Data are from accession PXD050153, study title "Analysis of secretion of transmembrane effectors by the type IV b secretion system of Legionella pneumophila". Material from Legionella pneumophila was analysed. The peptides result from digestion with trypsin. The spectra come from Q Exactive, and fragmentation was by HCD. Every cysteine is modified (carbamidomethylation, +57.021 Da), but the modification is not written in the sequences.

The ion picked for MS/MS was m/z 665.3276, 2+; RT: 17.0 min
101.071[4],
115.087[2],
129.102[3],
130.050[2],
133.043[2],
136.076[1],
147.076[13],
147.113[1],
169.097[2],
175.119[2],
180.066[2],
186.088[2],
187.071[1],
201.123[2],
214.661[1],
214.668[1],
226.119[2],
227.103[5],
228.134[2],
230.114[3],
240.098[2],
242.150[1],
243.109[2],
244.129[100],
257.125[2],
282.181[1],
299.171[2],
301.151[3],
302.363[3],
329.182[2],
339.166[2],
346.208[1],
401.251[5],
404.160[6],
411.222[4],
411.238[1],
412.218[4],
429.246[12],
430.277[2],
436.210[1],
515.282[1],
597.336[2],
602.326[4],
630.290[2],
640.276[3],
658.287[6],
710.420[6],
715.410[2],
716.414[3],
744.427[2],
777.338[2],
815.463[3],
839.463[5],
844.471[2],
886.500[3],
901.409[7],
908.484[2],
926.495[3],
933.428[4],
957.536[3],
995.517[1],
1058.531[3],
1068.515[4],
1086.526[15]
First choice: KSNVPALESCPQ [0.99]
Mods: only the fixed ones
Backbone bonds with an ion: 7 of 11
Species: Legionella pneumophila
Observed mass: 1328.641 Da
Cleavage: one end was not made by the enzyme
Order taken from the database: K1-V4, P5-A6
Peak annotations: 244.129 -> y2+, 1086.526 -> b10+, 147.076 -> y1+, 429.246 -> b4+, 901.409 -> y8+, 658.287 -> internal PALESC, 710.420 -> b7+, 404.160 -> y3+, 839.463 -> b8+, 227.103 -> y2-NH3+, 401.251 -> a4+, 101.071 -> immonium Q, 412.218 -> b4-NH3+, 411.222 -> internal PALE, 1068.515 -> b10-H2O+, 926.495 -> b9+, 301.151 -> internal SNV, 1058.531 -> a10+, 133.043 -> immonium C(cam), 597.336 -> b6+, 908.484 -> b9-H2O+, 130.050 -> y1-NH3+, 299.171 -> b6++, 226.119 -> y2-H2O+, 169.097 -> internal PA, 411.238 -> b4-H2O+, 282.181 -> internal PAL